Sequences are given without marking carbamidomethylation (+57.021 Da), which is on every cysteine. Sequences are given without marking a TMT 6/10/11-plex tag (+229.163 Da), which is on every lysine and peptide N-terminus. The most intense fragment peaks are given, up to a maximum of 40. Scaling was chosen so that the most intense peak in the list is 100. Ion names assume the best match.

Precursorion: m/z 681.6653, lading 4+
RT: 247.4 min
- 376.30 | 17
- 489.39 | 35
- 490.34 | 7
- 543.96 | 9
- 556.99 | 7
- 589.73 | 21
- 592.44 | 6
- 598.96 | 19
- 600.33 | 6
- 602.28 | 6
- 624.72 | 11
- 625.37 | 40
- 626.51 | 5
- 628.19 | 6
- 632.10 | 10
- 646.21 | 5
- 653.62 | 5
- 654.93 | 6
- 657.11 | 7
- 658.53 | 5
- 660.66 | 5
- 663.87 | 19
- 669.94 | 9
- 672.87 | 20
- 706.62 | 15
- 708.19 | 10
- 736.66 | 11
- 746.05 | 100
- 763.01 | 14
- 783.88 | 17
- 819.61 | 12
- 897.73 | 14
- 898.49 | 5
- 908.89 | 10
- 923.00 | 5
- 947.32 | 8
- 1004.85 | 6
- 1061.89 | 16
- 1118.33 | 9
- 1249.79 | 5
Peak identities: y2 (489.39), y1 (376.30), b18++ (1061.89), y10++ or b12++ (706.62), b13++ (763.01), b15++ or y14-H2O++ (897.73), b14++ (819.61), y7++ (543.96), b19++ (1118.33), b16++ (947.32), y2 isotope (490.34), y3 (602.28), b10++ (592.44), y8++ (600.33), b17++ (1004.85)
Best hit: QVLLSAAEAAEVILRVDNIIK
Chance of being right: 0.99
Lower-ranked matches: n/a
PTMs: only the fixed ones
Calculated mass: 2722.6362 Da
Precursor error: -1.5 ppm
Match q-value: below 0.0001
Taxon: Rattus norvegicus
Observed mass: 2722.632 Da
Stretches of unproven order: Q1-A10, E11-I13, R15-V16

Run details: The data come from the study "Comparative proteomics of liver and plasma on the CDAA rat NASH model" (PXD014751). Species sampled: Rattus norvegicus. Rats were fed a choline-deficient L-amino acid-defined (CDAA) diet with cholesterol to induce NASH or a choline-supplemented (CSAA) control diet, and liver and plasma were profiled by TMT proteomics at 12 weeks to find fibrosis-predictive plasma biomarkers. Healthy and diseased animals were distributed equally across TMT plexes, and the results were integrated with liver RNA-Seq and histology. The sample: strain: Han Wistar (RjHan:WI); time: 12 weeks on diet; diet: CDAA and CSAA animals mixed in one TMT plex. Proteins were digested with trypsin. Peptides were fragmented with CID and the spectra were recorded on Orbitrap Fusion Lumos. Expect fragment mass errors of up to 0.5 m/z.